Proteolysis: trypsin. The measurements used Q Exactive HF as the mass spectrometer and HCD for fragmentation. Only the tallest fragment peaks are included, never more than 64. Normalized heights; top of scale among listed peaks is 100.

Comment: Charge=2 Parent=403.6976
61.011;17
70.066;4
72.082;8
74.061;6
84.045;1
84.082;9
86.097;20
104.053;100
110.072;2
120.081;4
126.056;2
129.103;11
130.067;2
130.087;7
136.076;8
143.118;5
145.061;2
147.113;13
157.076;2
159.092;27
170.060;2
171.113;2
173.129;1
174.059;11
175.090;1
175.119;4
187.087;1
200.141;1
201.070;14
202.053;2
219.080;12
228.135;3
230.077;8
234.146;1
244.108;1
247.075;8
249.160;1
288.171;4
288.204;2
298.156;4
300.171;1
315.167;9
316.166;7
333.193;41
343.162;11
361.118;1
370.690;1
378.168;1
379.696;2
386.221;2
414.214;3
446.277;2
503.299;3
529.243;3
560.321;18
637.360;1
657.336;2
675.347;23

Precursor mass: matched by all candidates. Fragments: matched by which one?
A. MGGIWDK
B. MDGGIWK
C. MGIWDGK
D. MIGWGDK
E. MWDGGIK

Final answer: B, MDGGIWK. Matched b and y ions by option: 2 for A, 8 for B, 2 for C, 2 for D and 2 for E.

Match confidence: 99%
What each peak is: immonium M at 104.053, y2 at 333.193, immonium W at 159.092, y6 at 675.347, immonium L/I at 86.097, y5 at 560.321, y1 at 147.113, a2 at 219.080, DGGI internal at 343.162, y1-H2O at 129.103, immonium K-NH3 at 84.082, b2 at 247.075, DGG internal at 230.077, y1-NH3 at 130.087, y2-NH3 at 316.166, GI-CO internal at 143.118, GGI internal at 228.135, y4 at 503.299, GGIW internal at 414.214, y6-H2O at 657.336, y3 at 446.277, GI internal at 171.113, b4 at 361.118, IW internal at 300.171